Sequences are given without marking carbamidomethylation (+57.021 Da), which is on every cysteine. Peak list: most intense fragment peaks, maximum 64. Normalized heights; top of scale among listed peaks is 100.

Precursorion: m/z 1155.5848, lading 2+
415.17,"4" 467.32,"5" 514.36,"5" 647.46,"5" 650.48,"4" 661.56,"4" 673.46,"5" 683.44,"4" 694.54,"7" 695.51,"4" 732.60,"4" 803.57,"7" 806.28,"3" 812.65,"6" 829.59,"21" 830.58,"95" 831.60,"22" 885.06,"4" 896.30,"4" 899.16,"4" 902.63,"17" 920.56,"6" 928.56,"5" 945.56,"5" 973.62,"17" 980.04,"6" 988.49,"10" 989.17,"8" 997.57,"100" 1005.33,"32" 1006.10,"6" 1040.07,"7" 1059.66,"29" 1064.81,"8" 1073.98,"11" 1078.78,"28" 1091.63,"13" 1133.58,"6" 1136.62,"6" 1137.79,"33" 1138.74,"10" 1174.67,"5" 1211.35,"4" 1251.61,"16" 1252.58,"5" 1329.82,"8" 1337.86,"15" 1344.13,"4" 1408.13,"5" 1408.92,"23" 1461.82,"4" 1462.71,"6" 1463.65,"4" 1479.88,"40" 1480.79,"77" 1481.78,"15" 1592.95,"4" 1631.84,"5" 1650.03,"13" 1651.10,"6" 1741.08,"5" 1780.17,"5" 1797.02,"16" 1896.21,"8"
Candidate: YHNVFGIAAYDNDPLR(+10)EGIK(+8), very high
Mods: a heavy SILAC label on R16 and a heavy SILAC label on K20; Bond coverage: 12 of 19
Ion assignments:
mz,ion
415.17,b3
514.36,b4
661.56,b5
803.57,a7
812.65,y7-H2O
830.58,y7
899.16,y16++
902.63,b8
928.56,y8-NH3
973.62,b9
1005.33,y18++
1059.66,y9
1078.78,b19++
1136.62,b10
1174.67,y10
1251.61,b11
1252.58,b11 13C
1337.86,y11
1408.92,y12
1461.82,y13-H2O
1462.71,b13-H2O
1479.88,y13
1480.79,b13
1481.78,b13 13C
1592.95,y14
1631.84,y15-H2O
1650.03,y15
1651.10,y15 13C
1780.17,y16-NH3
1797.02,y16
1896.21,y17

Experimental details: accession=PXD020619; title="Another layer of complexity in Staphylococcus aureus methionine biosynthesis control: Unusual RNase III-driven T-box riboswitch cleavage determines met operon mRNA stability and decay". The analysed material came from Staphylococcus aureus subsp. aureus str. Newman. Experimental condition: strain: Newman; material: cells; medium: chemically defined medium without methionine; treatment: methionine addition after methionine deprivation; dose: 10 mM methionine. Enzyme: trypsin. Fragment tolerance: 0.5 m/z.